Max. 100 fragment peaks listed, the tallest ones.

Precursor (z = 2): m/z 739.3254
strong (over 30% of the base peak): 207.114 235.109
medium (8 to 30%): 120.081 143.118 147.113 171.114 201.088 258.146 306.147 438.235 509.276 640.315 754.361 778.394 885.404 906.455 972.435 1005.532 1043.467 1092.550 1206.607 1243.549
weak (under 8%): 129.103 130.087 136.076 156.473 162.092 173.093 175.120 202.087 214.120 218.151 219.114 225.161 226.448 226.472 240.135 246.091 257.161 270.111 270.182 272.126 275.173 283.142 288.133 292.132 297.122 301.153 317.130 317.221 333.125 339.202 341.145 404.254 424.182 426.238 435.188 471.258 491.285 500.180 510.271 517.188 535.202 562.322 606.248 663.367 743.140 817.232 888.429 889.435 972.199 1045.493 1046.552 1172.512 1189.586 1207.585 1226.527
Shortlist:
* SFAEASMNMAYQK 0.99
Modifications: none | Precursor error: -1.0 ppm | Share of listed intensity explained: 64% | Precursor neutral mass: 1476.636 Da
Fragment assignments: 120.08 -> imm F | 129.10 -> y1-18 | 130.09 -> y1-17 | 136.08 -> imm Y | 147.11 -> y1 | 173.09 -> int AE-28 | 201.09 -> int AE | 207.11 -> a2 | 219.11 -> int FA | 235.11 -> b2 | 246.09 -> int MN | 257.16 -> y2-18 | 258.15 -> y2-17 | 272.13 -> int AEA | 275.17 -> y2 | 288.13 -> b3-18 | 292.13 -> int YQ | 306.15 -> b3 | 317.13 -> int NMA | 333.13 -> int SMN | 435.19 -> b4 | 438.24 -> y3 | 509.28 -> y4 | 640.32 -> y5 | 754.36 -> y6 | 885.40 -> y7 | 972.44 -> y8 | 1043.47 -> y9 | 1172.51 -> y10 | 1226.53 -> y11-17 | 1243.55 -> y11
Another precursor seems to contribute: GLVNSVQDTASSVAK/2 at m/z 738.39, with 171.11 -> b2 | 218.15 -> y2 | 270.18 -> b3 | 317.22 -> y3 | 404.25 -> y4 | 471.26 -> b5 | 491.29 -> y5 | 562.32 -> y6 | 663.37 -> y7 | 778.39 -> y8 | 906.46 -> y9 | 1005.53 -> y10 | 1206.61 -> y12

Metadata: Proteolysis: trypsin. Precursors were fragmented using HCD.